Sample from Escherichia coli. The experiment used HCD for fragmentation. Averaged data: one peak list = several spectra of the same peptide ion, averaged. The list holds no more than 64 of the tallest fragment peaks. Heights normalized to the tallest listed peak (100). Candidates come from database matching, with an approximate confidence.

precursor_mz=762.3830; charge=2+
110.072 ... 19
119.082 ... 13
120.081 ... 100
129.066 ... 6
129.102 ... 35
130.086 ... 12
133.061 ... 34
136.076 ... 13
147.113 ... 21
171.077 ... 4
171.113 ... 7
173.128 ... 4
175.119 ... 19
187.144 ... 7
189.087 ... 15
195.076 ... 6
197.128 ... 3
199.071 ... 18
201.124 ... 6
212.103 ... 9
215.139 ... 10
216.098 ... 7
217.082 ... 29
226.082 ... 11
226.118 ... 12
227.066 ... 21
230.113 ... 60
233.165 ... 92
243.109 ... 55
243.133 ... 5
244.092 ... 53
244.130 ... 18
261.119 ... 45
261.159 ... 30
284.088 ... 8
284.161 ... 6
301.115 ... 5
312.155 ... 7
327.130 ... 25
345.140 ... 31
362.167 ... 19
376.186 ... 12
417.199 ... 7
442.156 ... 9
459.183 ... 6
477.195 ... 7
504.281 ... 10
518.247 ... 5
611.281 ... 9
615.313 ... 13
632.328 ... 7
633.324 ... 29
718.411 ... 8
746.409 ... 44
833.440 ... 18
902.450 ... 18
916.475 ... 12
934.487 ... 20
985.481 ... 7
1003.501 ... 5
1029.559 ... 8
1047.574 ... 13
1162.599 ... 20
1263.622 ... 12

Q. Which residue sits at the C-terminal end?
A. Asparagine, symbol N.

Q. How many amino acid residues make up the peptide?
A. Length: 13 residues.

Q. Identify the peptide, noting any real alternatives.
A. FIDKELSTLDTQN (confident, 99%)

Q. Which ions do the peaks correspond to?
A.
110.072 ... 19 unassigned
119.082 ... 13 unassigned
120.081 ... 100 immonium F
129.066 ... 6 unassigned
129.102 ... 35 unassigned
130.086 ... 12 unassigned
133.061 ... 34 y1
136.076 ... 13 unassigned
147.113 ... 21 unassigned
171.077 ... 4 internal ST-18
171.113 ... 7 unassigned
173.128 ... 4 internal LS-28
175.119 ... 19 unassigned
187.144 ... 7 internal TL-28
189.087 ... 15 internal ST
195.076 ... 6 unassigned
197.128 ... 3 internal TL-18
199.071 ... 18 internal DT-18
201.124 ... 6 internal LS
212.103 ... 9 internal TQ-18
215.139 ... 10 internal TL
216.098 ... 7 unassigned
217.082 ... 29 internal DT
226.082 ... 11 unassigned
226.118 ... 12 unassigned
227.066 ... 21 unassigned
230.113 ... 60 internal TQ
233.165 ... 92 a2
243.109 ... 55 y2-18
243.133 ... 5 internal EL
244.092 ... 53 y2-17
244.130 ... 18 internal DK
261.119 ... 45 y2
261.159 ... 30 b2
284.088 ... 8 unassigned
284.161 ... 6 unassigned
301.115 ... 5 unassigned
312.155 ... 7 unassigned
327.130 ... 25 unassigned
345.140 ... 31 y3-17
362.167 ... 19 y3
376.186 ... 12 b3
417.199 ... 7 internal STLD
442.156 ... 9 unassigned
459.183 ... 6 y4-18
477.195 ... 7 y4
504.281 ... 10 b4
518.247 ... 5 unassigned
611.281 ... 9 unassigned
615.313 ... 13 b5-18
632.328 ... 7 b11^2
633.324 ... 29 b5
718.411 ... 8 a6
746.409 ... 44 b6
833.440 ... 18 b7
902.450 ... 18 unassigned
916.475 ... 12 b8-18
934.487 ... 20 b8
985.481 ... 7 unassigned
1003.501 ... 5 unassigned
1029.559 ... 8 b9-18
1047.574 ... 13 b9
1162.599 ... 20 b10
1263.622 ... 12 unassigned

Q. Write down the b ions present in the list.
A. b2, b3, b4, b5, b6, b7, b8, b9, b10 and b11.

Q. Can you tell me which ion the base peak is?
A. The signal at m/z 120.081 corresponds to immonium F, namely the immonium ion of phenylalanine.

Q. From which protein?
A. Bacterial non-heme ferritin (ftnA, P0A998), residues 153 to 165.

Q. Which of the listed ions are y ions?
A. y1, y2, y3 and y4.